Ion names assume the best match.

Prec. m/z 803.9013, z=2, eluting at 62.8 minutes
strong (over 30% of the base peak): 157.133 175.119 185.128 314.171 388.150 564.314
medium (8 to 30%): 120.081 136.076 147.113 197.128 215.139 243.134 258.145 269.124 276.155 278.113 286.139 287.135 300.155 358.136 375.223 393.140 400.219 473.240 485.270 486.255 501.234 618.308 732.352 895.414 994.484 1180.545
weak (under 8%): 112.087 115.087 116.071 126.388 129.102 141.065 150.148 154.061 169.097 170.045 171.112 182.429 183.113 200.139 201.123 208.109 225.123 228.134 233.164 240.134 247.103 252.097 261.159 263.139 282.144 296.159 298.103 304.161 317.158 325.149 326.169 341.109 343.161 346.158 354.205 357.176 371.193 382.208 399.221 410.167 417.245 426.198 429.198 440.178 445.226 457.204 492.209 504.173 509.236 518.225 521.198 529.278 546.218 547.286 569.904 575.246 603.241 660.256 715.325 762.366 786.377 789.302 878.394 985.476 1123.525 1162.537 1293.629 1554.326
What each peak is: 147.11 y1+, 276.16 y2+, 375.22 y3+, 618.31 y5+, 732.35 y6+, 895.41 y7+, 994.48 y8+, 1123.53 y9+, 1180.55 y10+, 1293.63 y11+, 185.13 b2+, 314.17 b3+, 129.10 y1-H2O+, 258.15 y2-H2O+, 485.27 y4-H2O+, 486.26 y4-NH3+, 715.33 y6-NH3+, 878.39 y7-NH3+, 1162.54 y10-H2O+, 296.16 b3-H2O+, 157.13 a2+, 171.11 internal IG, 200.14 internal QV-CO, 215.14 internal LE-CO, 225.12 internal LE-H2O, 228.13 internal QV, 243.13 internal LE, 263.14 internal VY, 278.11 internal YN, 282.14 internal EIG-H2O, 286.14 internal GEV, 300.16 internal EIG, 343.16 internal DQV, 357.18 internal QVE, 358.14 internal NDQ, 393.14 internal YND, 399.22 internal IGEV, 429.20 internal EIGE, 457.20 internal NDQV, 492.21 internal VYND, 521.20 internal YNDQ, 136.08 Y immonium
ID: ALEIGEVYNDQVEK
Est. probability: 99%
Calculated monoisotopic mass: 1605.7886 Da | Bonds covered: 11 of 13 | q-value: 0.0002 | Protein match: 26S proteasome regulatory subunit RPN1 (RPN1, P38764) | Peptide ends: one end was not made by the enzyme | Stretches of unproven order: A1-L2, D10-Q11

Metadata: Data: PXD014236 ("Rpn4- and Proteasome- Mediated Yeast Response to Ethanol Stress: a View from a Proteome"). The sample analysed here came from Saccharomyces cerevisiae. The sample: medium: YPD. Enzymatic digestion was performed using trypsin. Spectrometer: Q Exactive HF.